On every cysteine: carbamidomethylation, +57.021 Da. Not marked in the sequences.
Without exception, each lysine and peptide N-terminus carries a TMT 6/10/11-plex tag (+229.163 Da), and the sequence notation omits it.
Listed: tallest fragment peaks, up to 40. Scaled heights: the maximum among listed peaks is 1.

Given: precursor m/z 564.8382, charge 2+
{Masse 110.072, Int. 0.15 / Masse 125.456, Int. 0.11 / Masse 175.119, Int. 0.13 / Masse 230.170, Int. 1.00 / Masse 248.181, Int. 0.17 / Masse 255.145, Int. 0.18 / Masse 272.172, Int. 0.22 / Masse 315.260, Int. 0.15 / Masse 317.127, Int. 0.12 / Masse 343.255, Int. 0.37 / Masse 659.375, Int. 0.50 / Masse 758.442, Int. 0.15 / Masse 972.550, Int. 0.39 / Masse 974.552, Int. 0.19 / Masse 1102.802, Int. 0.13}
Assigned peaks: 175.119 y1; 272.172 y2; 343.255 b1; 659.375 b4; 758.442 b5; 255.145 y2-NH3; 315.260 a1; 317.127 internal VGC; 230.170 intact tag
Peptide: LVGCVVPR (prob. 99%)
Formula: C47[13C]4H90N13[15N]O12S
Calculated mass: 1127.6688 Da
Cleavages seen: 5 of 7
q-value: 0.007
Protein: Regucalcin (rgn, Q6TLF6)
Residues: 57-64

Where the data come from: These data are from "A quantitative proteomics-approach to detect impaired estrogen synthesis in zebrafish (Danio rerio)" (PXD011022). This one is from Danio rerio. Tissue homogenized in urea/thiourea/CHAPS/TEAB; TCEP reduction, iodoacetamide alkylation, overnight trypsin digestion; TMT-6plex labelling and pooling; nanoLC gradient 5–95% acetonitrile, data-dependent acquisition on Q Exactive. The sample: material: liver; time: 21 days exposure. Proteins were digested with trypsin. Acquisition instrument: Q Exactive.